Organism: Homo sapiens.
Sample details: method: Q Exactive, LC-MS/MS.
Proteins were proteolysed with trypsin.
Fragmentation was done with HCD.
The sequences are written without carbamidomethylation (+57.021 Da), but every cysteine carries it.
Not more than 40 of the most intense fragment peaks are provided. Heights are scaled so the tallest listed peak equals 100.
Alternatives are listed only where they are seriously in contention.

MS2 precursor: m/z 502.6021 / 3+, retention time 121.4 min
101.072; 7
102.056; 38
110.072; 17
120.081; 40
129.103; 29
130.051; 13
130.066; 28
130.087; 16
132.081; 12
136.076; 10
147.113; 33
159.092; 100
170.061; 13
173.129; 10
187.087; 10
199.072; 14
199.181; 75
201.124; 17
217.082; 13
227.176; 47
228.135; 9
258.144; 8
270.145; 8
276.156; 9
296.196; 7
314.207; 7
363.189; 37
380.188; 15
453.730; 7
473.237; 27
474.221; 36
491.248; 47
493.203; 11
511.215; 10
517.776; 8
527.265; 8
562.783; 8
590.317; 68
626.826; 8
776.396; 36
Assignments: y1 +K 147.113; y2 +E 276.156; y3 +S 363.189; y4 +Q 491.248; y5 +V 590.317; y6 +W 776.396; b2 +LL 227.176; y1-H2O 129.103; y1-NH3 130.087; y2-H2O 258.144; y4-H2O 473.237; y4-NH3 474.221; y6-NH3++ 380.188; a2 199.181; internal LS-CO 173.129; internal SE-H2O 199.072; internal LS 201.124; internal SE 217.082; internal VQ 228.135; internal LLS-H2O 296.196; internal LLS 314.207; imm. Q 101.072; imm. E 102.056; imm. W 159.092
Ranking:
1. LLLSSSEWVQSEK [99%]
PTMs: none
Formula: C67H108N16O23
Monoisotopic mass: 1504.7773 Da
Matched intensity: 77%
Source protein: Malonyl-CoA decarboxylase, mitochondrial (MLYCD, O95822)
Protein positions: 377-389
Protein's organism: Homo sapiens